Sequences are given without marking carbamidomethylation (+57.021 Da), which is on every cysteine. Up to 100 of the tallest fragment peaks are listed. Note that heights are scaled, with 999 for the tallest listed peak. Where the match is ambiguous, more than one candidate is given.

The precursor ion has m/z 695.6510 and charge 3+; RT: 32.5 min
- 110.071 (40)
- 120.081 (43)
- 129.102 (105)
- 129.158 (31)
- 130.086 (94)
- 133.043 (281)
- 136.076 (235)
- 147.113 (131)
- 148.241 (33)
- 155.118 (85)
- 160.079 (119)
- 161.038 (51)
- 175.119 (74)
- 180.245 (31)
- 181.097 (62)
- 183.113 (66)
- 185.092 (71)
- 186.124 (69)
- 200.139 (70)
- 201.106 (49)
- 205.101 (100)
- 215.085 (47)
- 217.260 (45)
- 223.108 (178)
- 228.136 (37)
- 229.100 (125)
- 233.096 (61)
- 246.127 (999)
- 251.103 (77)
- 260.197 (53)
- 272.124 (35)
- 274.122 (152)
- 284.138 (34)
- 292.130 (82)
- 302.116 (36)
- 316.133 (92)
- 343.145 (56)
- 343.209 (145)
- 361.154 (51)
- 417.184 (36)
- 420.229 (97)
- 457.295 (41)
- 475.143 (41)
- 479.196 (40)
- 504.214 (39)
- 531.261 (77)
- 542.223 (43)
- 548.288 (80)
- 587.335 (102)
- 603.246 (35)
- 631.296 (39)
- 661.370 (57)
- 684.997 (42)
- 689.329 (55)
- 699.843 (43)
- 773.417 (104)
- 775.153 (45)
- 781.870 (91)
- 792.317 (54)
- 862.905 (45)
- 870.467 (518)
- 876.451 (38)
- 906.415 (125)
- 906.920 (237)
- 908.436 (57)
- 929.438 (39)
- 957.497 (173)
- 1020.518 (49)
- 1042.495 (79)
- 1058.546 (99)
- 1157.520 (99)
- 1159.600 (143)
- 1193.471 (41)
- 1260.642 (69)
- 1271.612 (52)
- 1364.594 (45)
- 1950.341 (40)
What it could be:
  CLSYYQLDGSNTIQCIK plus a sodium ion in place of a proton (+21.982 Da), site not determined (confidence 0.90)
Observed mass: 2083.931 Da
Assigned peaks: a(2) = 246.13, a(1) = 133.04, y(15)^2+ isotope = 906.92, immonium Y = 136.08, b(2) = 274.12, y(1) = 147.11, y(15)^2+ = 906.42, y(1)-H2O = 129.10, y(10) = 1157.52, y(3) = 420.23, y(1)-NH3 = 130.09, y(4) = 548.29, y(4)-NH3 = 531.26, y(5) = 661.37, b(3)-H2O = 343.15, y(2) = 260.20, b(3) = 361.15, y(9) = 1020.52, y(14)^2+ = 862.91, int. SYYQ = 542.22, y(12)^2+ = 699.84, y(7) = 876.45

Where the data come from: Digestion enzyme: trypsin. Instrument for these spectra: Q Exactive.